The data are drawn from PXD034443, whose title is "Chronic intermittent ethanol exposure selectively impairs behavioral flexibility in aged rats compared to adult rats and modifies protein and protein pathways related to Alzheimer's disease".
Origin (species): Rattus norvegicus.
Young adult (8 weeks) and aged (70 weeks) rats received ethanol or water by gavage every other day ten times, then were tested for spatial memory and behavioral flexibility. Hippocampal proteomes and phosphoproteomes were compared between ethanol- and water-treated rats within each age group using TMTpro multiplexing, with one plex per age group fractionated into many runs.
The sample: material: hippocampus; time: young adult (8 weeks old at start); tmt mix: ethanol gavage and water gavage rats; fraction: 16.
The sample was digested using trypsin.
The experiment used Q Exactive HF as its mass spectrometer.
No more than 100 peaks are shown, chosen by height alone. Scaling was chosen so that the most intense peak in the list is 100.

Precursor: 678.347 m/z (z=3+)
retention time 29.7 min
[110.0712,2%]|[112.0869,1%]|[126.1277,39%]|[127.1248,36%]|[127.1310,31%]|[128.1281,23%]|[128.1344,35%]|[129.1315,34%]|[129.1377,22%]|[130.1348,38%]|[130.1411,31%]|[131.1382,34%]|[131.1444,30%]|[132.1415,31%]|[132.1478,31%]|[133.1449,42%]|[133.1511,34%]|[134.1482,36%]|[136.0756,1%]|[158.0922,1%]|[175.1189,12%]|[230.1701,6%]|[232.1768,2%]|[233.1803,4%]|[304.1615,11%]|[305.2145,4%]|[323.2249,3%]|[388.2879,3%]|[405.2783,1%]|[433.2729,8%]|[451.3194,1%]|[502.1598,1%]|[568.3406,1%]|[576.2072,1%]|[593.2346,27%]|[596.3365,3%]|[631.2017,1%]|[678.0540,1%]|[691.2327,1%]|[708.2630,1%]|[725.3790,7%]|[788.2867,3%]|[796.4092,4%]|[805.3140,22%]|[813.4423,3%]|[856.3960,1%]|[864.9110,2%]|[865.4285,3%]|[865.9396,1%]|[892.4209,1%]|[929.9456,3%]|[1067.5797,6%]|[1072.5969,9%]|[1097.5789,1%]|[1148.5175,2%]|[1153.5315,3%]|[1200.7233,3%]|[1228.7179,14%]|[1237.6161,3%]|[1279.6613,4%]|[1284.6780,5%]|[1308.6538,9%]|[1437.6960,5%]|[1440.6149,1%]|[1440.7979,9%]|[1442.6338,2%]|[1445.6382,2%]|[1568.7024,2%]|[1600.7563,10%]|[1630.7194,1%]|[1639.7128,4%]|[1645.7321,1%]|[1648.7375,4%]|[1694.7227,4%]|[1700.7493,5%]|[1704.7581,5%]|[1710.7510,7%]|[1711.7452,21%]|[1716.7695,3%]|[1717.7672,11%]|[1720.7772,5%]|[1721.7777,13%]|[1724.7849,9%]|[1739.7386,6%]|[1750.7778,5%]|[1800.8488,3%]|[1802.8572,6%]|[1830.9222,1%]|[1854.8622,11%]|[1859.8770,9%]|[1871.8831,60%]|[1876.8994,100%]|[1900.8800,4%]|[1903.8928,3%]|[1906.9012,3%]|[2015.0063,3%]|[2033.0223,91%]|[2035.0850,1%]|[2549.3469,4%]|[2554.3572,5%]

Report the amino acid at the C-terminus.
R (arginine).

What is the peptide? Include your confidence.
[TMTpro]-QYEAK[TMTpro]PDC[Carbamidomethyl]EER
Reliability: near certain
Competing matches: -

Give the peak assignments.
175.1189 (y1) | 304.1615 (y2) | 593.2346 (y4) | 708.2630 (y5) | 805.3140 (y6) | 1237.6161 (y7) | 1308.6538 (y8) | 1437.6960 (y9) | 1600.7563 (y10) | 433.2729 (b1) | 596.3365 (b2) | 725.3790 (b3) | 796.4092 (b4) | 1228.7179 (b5) | 1440.7979 (b7) | 158.0922 (y1-NH3) | 576.2072 (y4-NH3) | 691.2327 (y5-NH3) | 788.2867 (y6-NH3) | 405.2783 (a1) | 568.3406 (a2) | 1200.7233 (a5) | 2033.0223 (precursor) | 502.1598 (int. PDC[Carbamidomethyl]E) | 631.2017 (int. PDC[Carbamidomethyl]EE) | 112.0869 (imm(R-NH3)) | 136.0756 (imm(Y)) | 305.2145 (cleaved tag) | 126.1277 (reporter) | 127.1248 (reporter) | 127.1310 (reporter) | 128.1281 (reporter) | 128.1344 (reporter) | 129.1315 (reporter) | 129.1377 (reporter) | 130.1348 (reporter) | 130.1411 (reporter) | 131.1382 (reporter) | 131.1444 (reporter) | 132.1415 (reporter) | 132.1478 (reporter) | 133.1449 (reporter) | 133.1511 (reporter) | 134.1482 (reporter)

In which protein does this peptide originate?
Ras-specific guanine nucleotide-releasing factor 1 (Rasgrf1, P28818), residues 362 to 372.

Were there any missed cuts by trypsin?
No, none.